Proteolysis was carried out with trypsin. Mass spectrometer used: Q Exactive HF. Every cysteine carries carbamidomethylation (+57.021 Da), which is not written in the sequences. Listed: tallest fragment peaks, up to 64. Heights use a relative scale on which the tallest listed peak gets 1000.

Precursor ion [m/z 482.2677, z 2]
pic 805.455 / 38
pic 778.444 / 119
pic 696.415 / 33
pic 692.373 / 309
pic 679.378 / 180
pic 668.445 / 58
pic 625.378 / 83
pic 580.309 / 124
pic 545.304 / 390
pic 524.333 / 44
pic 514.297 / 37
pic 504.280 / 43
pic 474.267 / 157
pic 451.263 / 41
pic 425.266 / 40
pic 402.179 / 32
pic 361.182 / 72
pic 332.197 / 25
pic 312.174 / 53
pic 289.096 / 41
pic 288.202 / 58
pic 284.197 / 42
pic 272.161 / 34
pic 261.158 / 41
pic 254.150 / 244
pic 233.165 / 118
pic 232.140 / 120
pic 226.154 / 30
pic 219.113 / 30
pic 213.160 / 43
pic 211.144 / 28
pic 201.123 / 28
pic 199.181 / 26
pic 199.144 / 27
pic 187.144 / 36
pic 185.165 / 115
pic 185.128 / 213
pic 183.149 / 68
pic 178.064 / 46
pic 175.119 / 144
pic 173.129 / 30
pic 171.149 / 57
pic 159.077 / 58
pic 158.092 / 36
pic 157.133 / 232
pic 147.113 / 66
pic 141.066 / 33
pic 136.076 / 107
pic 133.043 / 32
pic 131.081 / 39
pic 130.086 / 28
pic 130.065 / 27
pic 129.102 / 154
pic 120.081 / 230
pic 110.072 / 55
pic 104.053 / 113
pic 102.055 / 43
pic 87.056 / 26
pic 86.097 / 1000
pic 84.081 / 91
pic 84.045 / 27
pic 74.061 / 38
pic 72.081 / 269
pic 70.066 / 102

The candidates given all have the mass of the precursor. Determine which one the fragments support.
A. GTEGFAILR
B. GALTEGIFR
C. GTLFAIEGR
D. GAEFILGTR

C, GTLFAIEGR. b and y ions matched in the spectrum: 4 for A, 1 for B, 9 for C and 1 for D.

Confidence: 99%
Fragment ions:
mz,ion
175.119,y1 +R
232.140,y2 +G
361.182,y3 +E
474.267,y4 +I
545.304,y5 +A
692.373,y6 +F
805.455,y7 +L
159.077,b2 +GT
272.161,b3 +L
158.092,y1-NH3
141.066,b2-H2O
254.150,b3-H2O
131.081,a2
157.133,internal AI-CO
185.128,internal AI
219.113,internal FA
233.165,internal LF-CO
261.158,internal LF
332.197,internal LFA
74.061,imm T
84.045,imm E-H2O
86.097,imm L/I
102.055,imm E
120.081,imm F
Another precursor seems to contribute: CQLVNMATVLHR (3+), giving b2 289.096, b3 402.179, y4 524.333, y5 625.378, y6 696.415